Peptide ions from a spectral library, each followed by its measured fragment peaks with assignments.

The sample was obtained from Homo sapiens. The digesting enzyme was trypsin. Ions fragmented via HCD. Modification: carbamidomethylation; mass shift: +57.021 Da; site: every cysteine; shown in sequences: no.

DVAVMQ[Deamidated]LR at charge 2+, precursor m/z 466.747
827.444   14
759.460   39
718.391   999 y(6)
701.368   11 y(6)-NH3
647.354   333 y(5)
630.416   12
561.304   19
550.284   26
548.286   453 y(4)
531.258   31 y(4)-NH3
446.271   21
431.196   17 internal AVMQ[Deamidated]
417.245   79 y(3)
414.226   11
400.218   12 y(3)-NH3
385.208   15 b(4)
382.210   11
360.158   12 internal VMQ[Deamidated]
317.218   18
288.203   197 y(2)
286.139   219 b(3)
274.647   13 y(4)^2
271.176   35 y(2)-NH3
261.090   29 internal MQ[Deamidated]
260.197   14
241.118   16
215.103   409 b(2)
187.108   966 a(2)
175.119   78 y(1)
173.092   27
171.113   39 internal VA
170.081   13
169.097   35
158.092   21 y(1)-NH3
147.113   14
145.097   41
143.118   83 internal VA-CO
142.086   51
129.102   14
127.087   46
120.081   43
Conf.: 99%

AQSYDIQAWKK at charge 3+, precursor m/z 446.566
888.496   647 y(7)
787.347   80
773.468   288 y(6)
744.362   71
660.387   293 y(5)
643.357   247 y(5)-NH3
642.376   79
629.397   74
625.314   225 y(10)-NH3^2
581.297   111
569.797   280 y(9)^2
557.277   90
532.325   425 y(4)
531.170   81
530.336   83
529.334   67
526.282   131 y(8)^2
518.288   85
477.162   191
476.177   75
461.287   214 y(3)
444.752   78 y(7)^2
430.230   80
429.298   135
428.272   75
428.214   80 internal DIQA
400.280   102
387.240   74 y(6)^2
386.266   98
381.213   97
378.276   452
366.130   301 internal SYD
361.026   223
360.029   365
359.029   184
315.183   135
283.143   120
279.098   102
275.207   243 y(2)
251.102   214
234.145   113
229.118   74
223.108   999
201.124   157
200.103   423 b(2)
199.181   94
186.087   96
183.076   401 b(2)-NH3
175.119   110
171.150   72
170.118   87
166.050   199
159.092   165 immonium W
157.134   142
157.097   94
149.023   139
147.113   268 y(1)
136.076   505 immonium Y
130.087   163 y(1)-NH3
129.102   693 y(1)-H2O
120.081   480
110.071   90
102.055   85
101.071   109 immonium Q
Conf.: 99%

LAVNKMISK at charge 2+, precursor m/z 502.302
892.381   246
890.516   362 y(8)
885.414   95
821.473   105
819.476   999 y(7)
802.450   115 y(7)-NH3
770.453   123 b(7)
760.397   162
722.406   105
720.407   790 y(6)
706.318   589
703.383   104 y(6)-NH3
677.331   60
673.381   92
657.374   258 b(6)
644.295   226
606.367   183 y(5)
591.291   173
586.340   191
574.268   105
493.792   105 prec-NH3^2
487.268   143 internal NKMI
478.270   234 y(4)
473.252   110 internal VNKM
448.232   136
445.761   813 y(8)^2
415.036   199
410.241   671 y(7)^2
367.235   61
360.706   112 y(6)^2
359.028   105
347.229   140 y(3)
344.976   119
317.088   98
299.061   542
297.109   132
294.951   63
275.208   140
272.174   201
258.145   99
243.145   124 internal NK
234.145   397 y(2)
221.128   161
217.137   170
217.082   60
216.134   61 y(2)-H2O
215.138   62
189.087   60
187.144   148
186.122   76
185.128   791 b(2)
175.119   218
171.113   92 internal AV
167.055   119
159.092   111
157.134   666 a(2)
147.113   469 y(1)
143.118   158 internal AV-CO
141.102   235
136.076   389
130.086   309 y(1)-NH3
129.102   706 y(1)-H2O
120.081   275
110.071   176
Conf.: 99%

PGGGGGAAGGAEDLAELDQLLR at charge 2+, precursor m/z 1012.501
1854.794   120
1570.782   760 y(15)
1513.781   801
1500.751   363
1499.769   999 y(14)
1443.755   141
1442.729   176 y(13)
1385.700   167 y(12)
1348.665   360
1314.685   311 y(11)
1253.579   135
1252.614   347
1203.587   407
1185.640   187 y(10)
1134.542   108
1070.614   579 y(9)
1067.459   122 b(14)
1008.465   123
1003.491   374 prec-H2O^2
961.446   101
957.522   376 y(8)
896.408   535
886.497   452 y(7)
832.377   101
757.909   185
757.389   812
644.373   107 y(5)
586.375   100
564.247   115 b(9)-H2O
529.343   493 y(4)
525.240   369 b(8)
497.241   131 a(8)
454.203   402 b(7)
439.249   158
436.191   105 b(7)-H2O
426.210   86 a(7)
417.711   87
392.710   79
341.143   198
269.122   77 b(4)
242.148   90 internal QL
227.101   112
212.101   81 b(3)
204.086   146
201.123   130
185.128   64 internal LA
175.118   333 y(1)
155.080   54 b(2)
147.112   74
138.054   89
136.075   133
130.086   74
129.102   124
128.106   47
120.081   60
Conf.: 99%

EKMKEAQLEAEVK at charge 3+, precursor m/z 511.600
1016.524   86 y(9)
887.487   70 y(8)
827.407   107 b(7)-H2O
820.458   46
810.375   51
802.431   96
799.422   99 y(7)-NH3
739.346   83
699.354   93 b(6)-H2O
692.397   240
691.396   223
690.393   218
688.387   370 y(6)
638.331   56 y(11)^2
628.312   62 b(5)-H2O
610.301   153
578.311   210
575.304   414 y(5)
572.813   53 y(10)^2
557.294   186 y(5)-H2O
553.253   50
547.267   45
499.928   59
499.276   52
457.248   57
446.262   400 y(4)
443.213   77 internal LEAE
440.206   46
425.206   58
422.204   59
401.726   108
400.726   49
389.185   88 b(3)
379.196   51
375.224   61 y(3)
371.174   155 b(3)-H2O
369.157   50
358.691   86
357.214   127 y(3)-H2O
353.163   80
351.167   70
330.127   126 internal EAE
311.135   354
300.156   45 internal AEV
260.142   96 internal KM
246.181   812 y(2)
243.134   114 internal LE
240.134   237 b(2)-H2O
228.171   111 y(2)-H2O
225.124   57 internal LE-H2O
222.123   158
215.140   67 internal LE-CO
201.087   250 internal EA
200.103   116 internal AQ
197.129   150
195.113   118
185.110   46
183.076   259 internal EA-H2O
173.092   111 internal EA-CO
155.081   213
147.113   426 y(1)
130.086   262 y(1)-NH3
129.102   999 y(1)-H2O
129.066   80
Conf.: 90%